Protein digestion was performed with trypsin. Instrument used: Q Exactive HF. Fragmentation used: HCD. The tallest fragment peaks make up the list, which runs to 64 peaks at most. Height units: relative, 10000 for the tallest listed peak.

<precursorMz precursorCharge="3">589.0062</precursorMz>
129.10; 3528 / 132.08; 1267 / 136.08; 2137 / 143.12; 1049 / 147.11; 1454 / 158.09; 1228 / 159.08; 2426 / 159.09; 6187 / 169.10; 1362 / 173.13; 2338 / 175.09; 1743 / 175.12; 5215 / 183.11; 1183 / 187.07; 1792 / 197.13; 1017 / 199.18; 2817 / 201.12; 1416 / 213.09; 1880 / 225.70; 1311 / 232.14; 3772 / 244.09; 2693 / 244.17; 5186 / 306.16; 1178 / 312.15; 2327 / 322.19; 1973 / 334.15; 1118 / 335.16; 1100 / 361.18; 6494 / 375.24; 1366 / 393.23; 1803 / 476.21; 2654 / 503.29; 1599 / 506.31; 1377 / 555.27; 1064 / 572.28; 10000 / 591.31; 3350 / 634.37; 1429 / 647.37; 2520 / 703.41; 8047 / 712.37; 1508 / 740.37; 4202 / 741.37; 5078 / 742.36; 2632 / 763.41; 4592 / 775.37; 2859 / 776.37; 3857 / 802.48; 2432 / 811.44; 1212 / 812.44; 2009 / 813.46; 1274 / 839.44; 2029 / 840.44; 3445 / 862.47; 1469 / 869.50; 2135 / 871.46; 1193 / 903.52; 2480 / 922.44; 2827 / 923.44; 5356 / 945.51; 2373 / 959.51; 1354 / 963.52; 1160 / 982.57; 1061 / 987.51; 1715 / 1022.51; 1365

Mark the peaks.
175.12 y1, 375.24 y3, 503.29 y4, 703.41 y6, 802.48 y7, 903.52 y8, 322.19 b3, 393.23 b4, 506.31 b5, 634.37 b7, 763.41 b8, 963.52 b10, 158.09 y1-NH3, 945.51 b10-H2O

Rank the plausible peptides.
{"IAHALGAEVTVLSQSLR": "very strong, 99%"}
Likely co-fragmented peptide: ARATGDPAVFWLDEGR, charge 3, m/z 587.63; its peaks: 232.14 y2, 361.18 y3, 476.21 y4, 572.28 b6, 740.37 b8, 775.37 y6, 839.44 b9, 922.44 y7